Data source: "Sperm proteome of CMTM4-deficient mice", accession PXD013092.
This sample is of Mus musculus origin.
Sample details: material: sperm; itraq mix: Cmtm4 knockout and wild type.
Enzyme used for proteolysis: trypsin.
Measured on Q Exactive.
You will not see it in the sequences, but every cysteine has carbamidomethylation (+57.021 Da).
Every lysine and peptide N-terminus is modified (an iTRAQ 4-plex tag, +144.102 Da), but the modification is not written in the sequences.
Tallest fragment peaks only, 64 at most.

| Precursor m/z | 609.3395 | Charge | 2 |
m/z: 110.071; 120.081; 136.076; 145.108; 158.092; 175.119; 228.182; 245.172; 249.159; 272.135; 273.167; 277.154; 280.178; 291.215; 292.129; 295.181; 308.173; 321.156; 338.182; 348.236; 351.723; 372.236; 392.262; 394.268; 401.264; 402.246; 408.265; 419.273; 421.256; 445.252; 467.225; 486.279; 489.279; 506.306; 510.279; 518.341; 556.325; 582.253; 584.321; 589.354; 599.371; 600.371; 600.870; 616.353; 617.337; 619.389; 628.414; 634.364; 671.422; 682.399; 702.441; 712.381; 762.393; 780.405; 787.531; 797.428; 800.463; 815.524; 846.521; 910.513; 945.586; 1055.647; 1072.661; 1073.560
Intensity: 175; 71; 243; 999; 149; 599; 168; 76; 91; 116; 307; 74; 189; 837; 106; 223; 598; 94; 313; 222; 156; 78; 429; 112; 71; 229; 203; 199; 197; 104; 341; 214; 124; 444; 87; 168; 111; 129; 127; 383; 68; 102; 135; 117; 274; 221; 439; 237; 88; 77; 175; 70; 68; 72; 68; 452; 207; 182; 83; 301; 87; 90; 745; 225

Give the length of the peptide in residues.
Number of residues: 7.

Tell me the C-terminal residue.
Lysine [K].

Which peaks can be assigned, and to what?
291.215 -> y1 +K, 392.262 -> y2 +T, 506.306 -> y3 +N, 634.364 -> y4 +Q, 797.428 -> y5 +Y, 910.513 -> y6 +L, 308.173 -> b1 +Y, 421.256 -> b2 +L, 584.321 -> b3 +Y, 712.381 -> b4 +Q, 489.279 -> y3-NH3, 616.353 -> y4-H2O, 617.337 -> y4-NH3, 780.405 -> y5-NH3, 280.178 -> a1, 556.325 -> a3, 136.076 -> immonium Y, 145.108 -> tag ion

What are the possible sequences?
YLYQNTK
Assignment confidence: 99%
Also possible: n/a